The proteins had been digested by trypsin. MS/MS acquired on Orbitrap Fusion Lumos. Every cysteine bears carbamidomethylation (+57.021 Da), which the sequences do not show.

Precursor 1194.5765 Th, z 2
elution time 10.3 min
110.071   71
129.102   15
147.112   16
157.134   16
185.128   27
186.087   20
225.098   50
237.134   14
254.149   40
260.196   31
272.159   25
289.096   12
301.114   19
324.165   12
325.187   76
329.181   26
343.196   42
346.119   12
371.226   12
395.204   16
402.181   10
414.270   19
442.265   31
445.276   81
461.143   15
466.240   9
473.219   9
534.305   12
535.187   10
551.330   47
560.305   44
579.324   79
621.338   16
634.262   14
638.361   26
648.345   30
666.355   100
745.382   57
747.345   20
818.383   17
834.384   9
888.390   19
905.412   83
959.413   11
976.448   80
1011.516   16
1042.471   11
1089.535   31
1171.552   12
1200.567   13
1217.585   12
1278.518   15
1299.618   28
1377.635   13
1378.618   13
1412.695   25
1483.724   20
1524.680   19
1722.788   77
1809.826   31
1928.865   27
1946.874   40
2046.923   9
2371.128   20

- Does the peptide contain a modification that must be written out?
  None.

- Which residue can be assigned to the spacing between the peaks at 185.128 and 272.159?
  Observed difference: 87.031. Matching residue: serine (S). Residue mass: 87.032.

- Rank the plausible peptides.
  ALSAVHSPTFCQLACGQDGQLK (very strong)

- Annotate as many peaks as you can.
  147.112 y1+
260.196 y2+
445.276 y4+
560.305 y5+
745.382 y7+
905.412 y8+
976.448 y9+
1089.535 y10+
1217.585 y11+
1524.680 y13+
1722.788 y15+
1809.826 y16+
1946.874 y17+
185.128 b2+
272.159 b3+
343.196 b4+
442.265 b5+
579.324 b6+
666.355 b7+
1011.516 b10+
1171.552 b11+
1299.618 b12+
1412.695 b13+
1483.724 b14+
129.102 y1-H2O+
371.226 y3-NH3+
888.390 y8-NH3+
959.413 y9-NH3+
1200.567 y11-NH3+
1928.865 y17-H2O+
254.149 b3-H2O+
325.187 b4-H2O+
648.345 b7-H2O+
157.134 a2+
414.270 a5+
551.330 a6+
638.361 a7+
186.087 int. GQ
225.098 int. HS
237.134 int. VH
289.096 int. CQ
301.114 int. GQD
324.165 int. VHS
346.119 int. CGQ
395.204 int. SAVH
402.181 int. CQL
461.143 int. CGQD
473.219 int. CQLA
634.262 int. PTFCQ
747.345 int. PTFCQL
110.071 H immonium

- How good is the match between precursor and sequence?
  Expected m/z 1194.5754; deviation +0.9 ppm.

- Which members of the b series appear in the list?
  b2, b3, b4, b5, b6, b7, b10, b11, b12, b13 and b14.

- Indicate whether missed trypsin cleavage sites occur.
  No.

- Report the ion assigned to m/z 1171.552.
  It is b11+ at m/z 1171.552: the first 11 residues (ALSAVHSPTFC), charge 1+.